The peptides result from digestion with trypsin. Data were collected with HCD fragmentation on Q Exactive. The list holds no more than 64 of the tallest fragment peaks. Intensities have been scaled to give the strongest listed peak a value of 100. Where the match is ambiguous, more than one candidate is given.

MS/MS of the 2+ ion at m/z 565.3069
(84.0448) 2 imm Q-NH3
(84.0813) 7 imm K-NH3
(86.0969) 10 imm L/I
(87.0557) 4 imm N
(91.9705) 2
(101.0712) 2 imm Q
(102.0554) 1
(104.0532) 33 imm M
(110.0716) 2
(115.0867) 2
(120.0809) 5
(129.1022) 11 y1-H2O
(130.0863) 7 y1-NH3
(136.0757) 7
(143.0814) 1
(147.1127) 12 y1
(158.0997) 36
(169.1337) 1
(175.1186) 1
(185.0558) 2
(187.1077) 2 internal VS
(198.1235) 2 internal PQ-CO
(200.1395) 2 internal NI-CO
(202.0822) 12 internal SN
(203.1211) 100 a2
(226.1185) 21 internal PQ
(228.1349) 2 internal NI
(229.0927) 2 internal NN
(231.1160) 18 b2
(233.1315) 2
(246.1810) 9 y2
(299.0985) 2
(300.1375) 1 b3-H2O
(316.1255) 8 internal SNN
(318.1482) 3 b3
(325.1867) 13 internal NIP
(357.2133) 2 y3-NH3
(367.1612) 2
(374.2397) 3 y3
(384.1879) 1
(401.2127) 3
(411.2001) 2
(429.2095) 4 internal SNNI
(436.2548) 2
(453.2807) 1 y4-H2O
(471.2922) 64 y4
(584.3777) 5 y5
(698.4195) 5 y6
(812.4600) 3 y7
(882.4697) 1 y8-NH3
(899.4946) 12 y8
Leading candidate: MVSNNIPQVK - confident
PTMs: none | Calculated mass: 1128.5961 Da | Mass error: +2.8 ppm | Intensity explained: 83% | Bonds covered: 8 of 9 | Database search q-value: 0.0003 | Neutral mass: 1128.599 Da | Residues the ladder does not order: M1-V2